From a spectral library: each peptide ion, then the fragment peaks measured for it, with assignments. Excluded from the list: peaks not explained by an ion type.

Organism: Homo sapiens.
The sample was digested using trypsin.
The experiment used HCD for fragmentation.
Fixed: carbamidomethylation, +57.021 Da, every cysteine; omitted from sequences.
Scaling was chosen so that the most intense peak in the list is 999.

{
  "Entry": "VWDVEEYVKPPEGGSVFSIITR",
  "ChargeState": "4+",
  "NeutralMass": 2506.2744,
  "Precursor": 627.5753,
  "mz_values": [736.434, 589.366, 389.250, 120.081, 502.334, 401.181, 286.154, 258.160, 276.166, 175.119, 921.396, 302.113, 758.334, 1020.466, 187.108, 136.075, 525.230, 680.367, 500.250, 629.293, 472.254, 235.107, 159.092, 368.721, 173.128, 207.112, 473.187, 530.223, 835.508, 259.140, 718.425, 215.102, 324.155, 344.145, 438.197, 671.363, 422.155, 259.093, 201.123, 372.223, 1359.715, 229.118],
  "intensity_values": [999, 947, 503, 469, 400, 382, 227, 158, 131, 115, 111, 103, 102, 102, 98, 97, 87, 85, 85, 73, 71, 66, 66, 64, 62, 60, 57, 56, 56, 54, 52, 52, 51, 49, 45, 43, 42, 41, 41, 40, 38, 36],
  "label": ["y6", "y5", "y3", "imm. F", "y4", "b3", "b2", "a2", "y2", "y1", "b7", "int(WD)", "b6", "b8", "int(SV)", "imm. Y", "int(PPEGGS)", "y13^2", "b4", "b5", "a4", "int(FS)", "imm. W", "y6^2", "int(SI-28)", "int(FS-28)", "int(DVEE)", "int(WDVE)", "y7", "y2-17", "y6-18", "int(DV)", "int(PPE)", "int(DVE)", "int(PPEGG)", "y13-18^2", "int(EEY)", "int(EE)", "int(SI)", "y3-17", "y13", "int(VE)"]
}
Posterior probability: 99%

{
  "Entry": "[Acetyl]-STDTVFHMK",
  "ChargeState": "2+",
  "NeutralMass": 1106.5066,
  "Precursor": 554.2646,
  "mz_values": [562.283, 762.398, 877.428, 217.083, 661.351, 415.214, 213.088, 278.155, 110.072, 429.163, 285.135, 147.114, 120.082, 269.107, 189.088, 129.103, 528.238, 130.051, 328.116, 384.204, 346.126, 480.734, 447.173, 859.415, 485.252, 978.480, 416.174, 489.743, 318.130, 130.087, 199.072, 173.129, 430.210, 257.140, 201.124, 381.703, 372.699, 830.377],
  "intensity_values": [999, 914, 617, 591, 583, 552, 539, 443, 363, 352, 347, 328, 271, 270, 262, 255, 214, 203, 195, 185, 173, 170, 167, 165, 164, 164, 157, 155, 147, 140, 86, 78, 70, 63, 62, 57, 49, 47],
  "label": ["y4", "y6", "y7", "int(TD)", "y5", "y3", "b2-18", "y2", "imm. H", "b4-18", "int(FH)", "y1", "imm. F", "int(HM)", "int(TD-28)", "y1-18", "b5-18", "b1", "b3-18", "int(VFH)", "b3", "y8-18^2", "b4", "y7-18", "int(TVFH)", "y8", "int(FHM)", "y8^2", "a3", "y1-17", "int(TD-18)", "int(TV-28)", "y7-18^2", "int(FH-28)", "int(TV)", "y6^2", "y6-18^2", "b7"]
}
Posterior probability: 99%

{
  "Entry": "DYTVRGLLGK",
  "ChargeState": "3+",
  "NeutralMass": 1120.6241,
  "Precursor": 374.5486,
  "mz_values": [251.103, 422.275, 136.076, 204.135, 129.103, 371.751, 130.087, 147.113, 186.124, 317.219, 173.129, 503.804, 494.801, 187.109, 279.098, 357.226, 322.216, 626.404, 643.426, 487.325, 201.124, 336.207],
  "intensity_values": [999, 918, 347, 289, 267, 236, 166, 158, 105, 79, 71, 65, 50, 50, 46, 46, 44, 43, 39, 31, 14, 14],
  "label": ["a2", "y8^2", "imm. Y", "y2", "y1-18", "y7^2", "y1-17", "y1", "y2-18", "y3", "int(TV-28)", "y9^2", "y9-18^2", "y2-17", "b2", "int(TVR)", "y6^2", "y6-17", "y6", "y5", "int(TV)", "y9^3"]
}
Posterior probability: 99%

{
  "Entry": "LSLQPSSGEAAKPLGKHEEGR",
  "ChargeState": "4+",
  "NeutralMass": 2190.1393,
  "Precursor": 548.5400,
  "mz_values": [201.124, 1022.539, 173.129, 175.119, 511.773, 627.283, 110.072, 101.072, 826.920, 812.401, 242.150, 183.113, 157.097, 314.145, 185.092, 102.055, 296.197, 232.141, 783.407, 200.140, 490.227, 361.182, 875.449, 739.887, 646.857, 503.265, 258.109, 575.820, 167.082, 158.092, 187.071],
  "intensity_values": [999, 488, 260, 237, 187, 159, 158, 152, 127, 120, 107, 105, 103, 92, 91, 90, 85, 84, 83, 80, 78, 69, 66, 65, 60, 59, 57, 55, 55, 52, 48],
  "label": ["b2", "y9", "a2", "y1", "y9^2", "y5", "imm. H", "imm. Q", "y16^2", "y7", "int(LQ)", "b2-18", "int(PS-28)", "y5^2", "int(PS)", "imm. E", "b3-18", "y2", "y15^2", "int(AK)", "y4", "y3", "y17^2", "y14^2", "y12^2", "y9-17^2", "int(GEA)", "y10^2", "int(PS-18)", "y1-17", "int(GE)"]
}
Posterior probability: 99%

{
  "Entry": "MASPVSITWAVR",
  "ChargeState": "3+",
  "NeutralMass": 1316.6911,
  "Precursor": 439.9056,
  "mz_values": [531.305, 632.353, 345.226, 175.119, 159.092, 266.151, 284.161, 555.260, 158.094, 257.643, 274.188, 745.430, 175.090, 203.086, 257.161, 328.200, 832.473],
  "intensity_values": [999, 890, 807, 776, 483, 407, 262, 222, 89, 87, 86, 85, 79, 71, 70, 62, 55],
  "label": ["y4", "y5", "y3", "y1", "imm. W", "int(SPV-18)", "int(SPV)", "b6-18", "y1-17", "y4-17^2", "y2", "y6", "a2", "b2", "y2-17", "y3-17", "y7"]
}
Posterior probability: 99%